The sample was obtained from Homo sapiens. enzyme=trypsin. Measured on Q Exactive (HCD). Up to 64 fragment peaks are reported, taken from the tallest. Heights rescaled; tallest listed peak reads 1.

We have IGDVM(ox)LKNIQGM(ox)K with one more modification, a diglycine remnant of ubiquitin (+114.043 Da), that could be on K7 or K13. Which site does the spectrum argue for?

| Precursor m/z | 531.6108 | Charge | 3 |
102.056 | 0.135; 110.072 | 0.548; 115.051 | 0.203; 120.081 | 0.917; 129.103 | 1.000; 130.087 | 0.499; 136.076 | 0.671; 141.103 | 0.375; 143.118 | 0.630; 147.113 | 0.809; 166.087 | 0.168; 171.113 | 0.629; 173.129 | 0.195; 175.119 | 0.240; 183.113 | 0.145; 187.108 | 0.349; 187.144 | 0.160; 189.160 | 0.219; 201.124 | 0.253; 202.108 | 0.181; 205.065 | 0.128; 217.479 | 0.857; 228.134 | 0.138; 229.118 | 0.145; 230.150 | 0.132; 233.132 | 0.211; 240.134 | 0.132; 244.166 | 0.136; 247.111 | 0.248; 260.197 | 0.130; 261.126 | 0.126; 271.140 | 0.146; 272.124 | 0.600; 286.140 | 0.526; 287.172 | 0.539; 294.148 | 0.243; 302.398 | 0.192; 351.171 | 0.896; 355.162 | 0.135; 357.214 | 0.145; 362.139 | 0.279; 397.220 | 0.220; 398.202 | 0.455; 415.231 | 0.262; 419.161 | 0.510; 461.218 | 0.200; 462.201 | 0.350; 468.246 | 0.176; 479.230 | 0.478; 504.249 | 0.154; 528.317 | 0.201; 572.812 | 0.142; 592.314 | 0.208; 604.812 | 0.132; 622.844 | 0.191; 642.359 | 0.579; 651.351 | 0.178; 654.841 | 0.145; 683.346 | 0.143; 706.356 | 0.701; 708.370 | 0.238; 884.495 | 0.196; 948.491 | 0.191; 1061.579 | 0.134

K7, not K13, is consistent with y1 at 147.113, y3 at 351.171 and y4 at 479.230. The modification resides on K7; written in full, IGDVM(ox)LK(gg)NIQGM(ox)K.

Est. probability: 0.99
Interpreted peaks: 147.113 is y1, 294.148 is y2, 351.171 is y3, 479.230 is y4, 592.314 is y5, 706.356 is y6, 948.491 is y7, 1061.579 is y8, 604.812 is y9^2+, 171.113 is b2, 286.140 is b3, 129.103 is y1-18, 130.087 is y1-17, 230.150 is y2-64, 287.172 is y3-64, 415.231 is y4-64, 461.218 is y4-18, 462.201 is y4-17, 528.317 is y5-64, 642.359 is y6-64, 884.495 is y7-64, 572.812 is y9-64^2+, 468.246 is b5-64, 143.118 is a2, 272.124 is internal-GDV, 362.139 is internal-DVM(ox), 419.161 is internal-GDVM(ox)